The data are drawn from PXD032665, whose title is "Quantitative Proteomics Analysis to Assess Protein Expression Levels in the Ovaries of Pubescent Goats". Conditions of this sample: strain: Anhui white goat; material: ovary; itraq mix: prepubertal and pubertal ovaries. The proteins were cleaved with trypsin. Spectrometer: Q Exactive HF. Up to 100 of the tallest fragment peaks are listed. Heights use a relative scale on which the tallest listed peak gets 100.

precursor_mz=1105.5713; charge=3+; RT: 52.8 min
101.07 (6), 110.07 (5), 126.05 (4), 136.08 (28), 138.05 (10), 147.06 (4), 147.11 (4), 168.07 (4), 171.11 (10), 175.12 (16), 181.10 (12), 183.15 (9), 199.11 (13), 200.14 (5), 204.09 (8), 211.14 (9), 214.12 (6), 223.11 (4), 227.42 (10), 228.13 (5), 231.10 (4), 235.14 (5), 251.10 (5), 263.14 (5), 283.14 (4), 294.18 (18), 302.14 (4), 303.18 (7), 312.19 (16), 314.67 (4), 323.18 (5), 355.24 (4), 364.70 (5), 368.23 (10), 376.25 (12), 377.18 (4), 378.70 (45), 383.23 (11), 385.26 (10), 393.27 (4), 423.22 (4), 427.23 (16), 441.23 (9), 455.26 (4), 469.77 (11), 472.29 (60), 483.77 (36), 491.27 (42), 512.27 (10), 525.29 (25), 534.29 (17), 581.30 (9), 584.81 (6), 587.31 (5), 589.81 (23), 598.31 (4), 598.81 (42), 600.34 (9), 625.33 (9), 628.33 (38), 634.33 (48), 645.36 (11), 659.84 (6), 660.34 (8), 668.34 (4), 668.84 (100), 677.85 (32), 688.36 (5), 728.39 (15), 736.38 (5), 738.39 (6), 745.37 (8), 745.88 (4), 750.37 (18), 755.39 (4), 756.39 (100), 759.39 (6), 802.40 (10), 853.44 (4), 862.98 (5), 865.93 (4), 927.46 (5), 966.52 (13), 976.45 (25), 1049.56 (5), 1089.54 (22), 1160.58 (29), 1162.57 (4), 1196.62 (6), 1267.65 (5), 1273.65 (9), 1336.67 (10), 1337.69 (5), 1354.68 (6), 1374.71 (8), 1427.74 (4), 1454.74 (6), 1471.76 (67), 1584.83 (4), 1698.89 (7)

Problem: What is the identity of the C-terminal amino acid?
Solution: Residue: arginine (R).

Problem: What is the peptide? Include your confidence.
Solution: (+304.21)-ADHQPLTEASYVNLPTIALC(+71.04)NTDSPLR
Match confidence: 90%

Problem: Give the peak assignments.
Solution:
Imm-Q: 101.07
Imm-H: 110.07
Imm-Y: 136.08
int PT-CO: 171.11
y1: 175.12
int PT-H2O: 181.10
int PL-CO: 183.15
int PT: 199.11
int PL: 211.14
int VN: 214.12
int SY-CO: 223.11
y4-NH3 2+: 228.13
int TE: 231.10
int YV-CO: 235.14
int SY: 251.10
int YV: 263.14
int PLT-H2O: 294.18
int TEA: 302.14
int PLT: 312.19
b3 2+: 314.67
y3-NH3: 368.23
b1: 376.25
int YVN: 377.18
b4 2+: 378.70
int PTIA: 383.23
y3: 385.26
b5 2+: 427.23
int PLTE: 441.23
y4-NH3: 455.26
y4: 472.29
b6 2+: 483.77
b2: 491.27
int PLTEA: 512.27
b7-H2O 2+: 525.29
b7 2+: 534.29
y5: 587.31
b8-H2O 2+: 589.81
b8 2+: 598.81
a3: 600.34
b9-H2O 2+: 625.33
b3: 628.33
b9 2+: 634.33
b10-H2O 2+: 668.84
b10 2+: 677.85
y6: 688.36
a4: 728.39
y13 2+: 736.38
b4-H2O: 738.39
b11-H2O 2+: 750.37
b4: 756.39
b11 2+: 759.39
y7: 802.40
b5: 853.44
b13 2+: 865.93
b6: 966.52
y8: 976.45
b7-H2O: 1049.56
y9: 1089.54
y10: 1160.58
b8: 1196.62
b9: 1267.65
y11: 1273.65
b10-H2O: 1336.67
b10-NH3: 1337.69
b10: 1354.68
y12: 1374.71
y13-NH3: 1454.74
y13: 1471.76
y14: 1584.83
y15: 1698.89

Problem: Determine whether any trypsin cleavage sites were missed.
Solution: Zero missed sites.

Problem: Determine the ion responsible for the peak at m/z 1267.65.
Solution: m/z 1267.65 is identified as b9, representing the first 9 residues (ADHQPLTEA), charge 1+.

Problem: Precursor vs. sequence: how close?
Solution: The calculated value is m/z 1105.5713, and the resulting error is 0.0 ppm.